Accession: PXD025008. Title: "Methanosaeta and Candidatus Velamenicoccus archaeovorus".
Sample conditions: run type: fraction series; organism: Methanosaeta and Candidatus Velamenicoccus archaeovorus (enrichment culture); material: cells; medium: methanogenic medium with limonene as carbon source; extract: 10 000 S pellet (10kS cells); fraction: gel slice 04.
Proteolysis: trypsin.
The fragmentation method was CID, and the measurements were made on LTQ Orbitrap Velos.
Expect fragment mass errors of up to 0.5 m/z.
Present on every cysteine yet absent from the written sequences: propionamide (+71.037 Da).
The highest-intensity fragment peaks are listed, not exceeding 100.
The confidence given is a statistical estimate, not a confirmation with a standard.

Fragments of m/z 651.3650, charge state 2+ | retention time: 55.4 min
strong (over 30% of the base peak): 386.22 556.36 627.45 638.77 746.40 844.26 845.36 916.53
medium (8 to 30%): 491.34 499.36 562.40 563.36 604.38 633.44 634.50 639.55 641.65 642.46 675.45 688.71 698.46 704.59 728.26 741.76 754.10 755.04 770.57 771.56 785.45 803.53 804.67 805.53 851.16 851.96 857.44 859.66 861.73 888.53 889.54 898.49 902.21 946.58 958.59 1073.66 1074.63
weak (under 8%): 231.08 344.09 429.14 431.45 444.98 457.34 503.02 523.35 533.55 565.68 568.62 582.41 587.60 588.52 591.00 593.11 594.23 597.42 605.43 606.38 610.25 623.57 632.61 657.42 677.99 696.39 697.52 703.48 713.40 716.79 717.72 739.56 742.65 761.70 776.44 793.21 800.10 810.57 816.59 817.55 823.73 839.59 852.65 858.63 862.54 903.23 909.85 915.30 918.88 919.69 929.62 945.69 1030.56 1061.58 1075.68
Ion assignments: 386.22: y4+, 499.36: y5+ +L, 556.36: y6+ +G, 627.45: y7+ +A, 698.46: y8+ +A, 845.36: y9+ +F, 958.59: y10+ +I, 231.08: b2+ +TE, 457.34: b4+ +II, 604.38: b5+ +F, 675.45: b6+ +A, 746.40: b7+ +A, 803.53: b8+ +G, 916.53: b9+ +L, 657.42: b6-H2O+, 785.45: b8-H2O+, 898.49: b9-H2O+, 888.53: a9+, 605.43: b5+ 13C, 804.67: b8+ 13C
Plausible peptides:
- TEIIFAAGLPGGR (confidence 0.99)
Modified residues: none
Theoretical neutral mass: 1300.7139 Da
Matched intensity: 45%
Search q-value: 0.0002
Neutral mass: 1300.715 Da
Residues whose order the peaks leave open: T1-E2, P10-R13